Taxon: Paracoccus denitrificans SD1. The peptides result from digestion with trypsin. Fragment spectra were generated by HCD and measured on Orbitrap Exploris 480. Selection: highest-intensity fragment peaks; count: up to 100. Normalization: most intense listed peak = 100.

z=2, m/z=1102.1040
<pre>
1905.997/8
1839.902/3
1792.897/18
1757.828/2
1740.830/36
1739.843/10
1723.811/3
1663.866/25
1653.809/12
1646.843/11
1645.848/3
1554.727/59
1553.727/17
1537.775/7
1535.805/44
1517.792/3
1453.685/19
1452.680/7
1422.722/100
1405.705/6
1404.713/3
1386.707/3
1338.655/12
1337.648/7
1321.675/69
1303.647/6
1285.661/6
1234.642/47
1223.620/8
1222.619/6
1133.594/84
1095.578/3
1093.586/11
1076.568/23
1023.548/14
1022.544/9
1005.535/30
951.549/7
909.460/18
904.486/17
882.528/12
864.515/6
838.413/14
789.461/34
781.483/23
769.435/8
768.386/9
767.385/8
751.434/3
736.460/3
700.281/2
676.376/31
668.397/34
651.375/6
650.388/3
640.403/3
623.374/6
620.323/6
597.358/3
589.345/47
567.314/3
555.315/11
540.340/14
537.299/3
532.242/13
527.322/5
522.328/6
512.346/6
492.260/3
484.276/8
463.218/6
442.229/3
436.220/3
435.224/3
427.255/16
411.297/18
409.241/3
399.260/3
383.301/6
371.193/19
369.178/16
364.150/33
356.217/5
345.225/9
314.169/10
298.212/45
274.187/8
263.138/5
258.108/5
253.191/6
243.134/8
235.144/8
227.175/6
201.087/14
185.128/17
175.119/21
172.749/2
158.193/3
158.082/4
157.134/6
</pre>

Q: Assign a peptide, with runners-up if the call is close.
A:
1. ALILEQLTSTGATDLSPFAVR 0.99

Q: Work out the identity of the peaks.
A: y1 175.119, y2 274.187, y3 345.225, y5 589.345, y6 676.376, y7 789.461, y8 904.486, y9 1005.535, y10 1076.568, y11 1133.594, y12 1234.642, y13 1321.675, y14 1422.722, y15 1535.805, y16 1663.866, y17 1792.897, y18 1905.997, b2 185.128, b3 298.212, b4 411.297, b5 540.340, b6 668.397, b7 781.483, b8 882.528, y14-H2O 1404.713, y14-NH3 1405.705, y15-H2O 1517.792, y16-H2O 1645.848, y16-NH3 1646.843, b5-H2O 522.328, b6-H2O 650.388, b6-NH3 651.375, b8-H2O 864.515, b9-H2O 951.549, a2 157.134, a4 383.301, a5 512.346, a6 640.403, precursor-NH3++ 1093.586, internal-LI 227.175, internal-LE 243.134, internal-EQ 258.108, internal-ILE 356.217, internal-LEQ 371.193, internal-ILEQ 484.276

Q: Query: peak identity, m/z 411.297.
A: Ion: b4. m/z: 411.297. Corresponds to the first 4 residues (ALIL), charge 1+.

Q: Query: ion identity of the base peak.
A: The annotation at m/z 1422.722 is y14, which stands for the last 14 residues (TSTGATDLSPFAVR), charge 1+.

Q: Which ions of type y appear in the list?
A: y1, y2, y3, y5, y6, y7, y8, y9, y10, y11, y12, y13, y14, y15, y16, y17 and y18.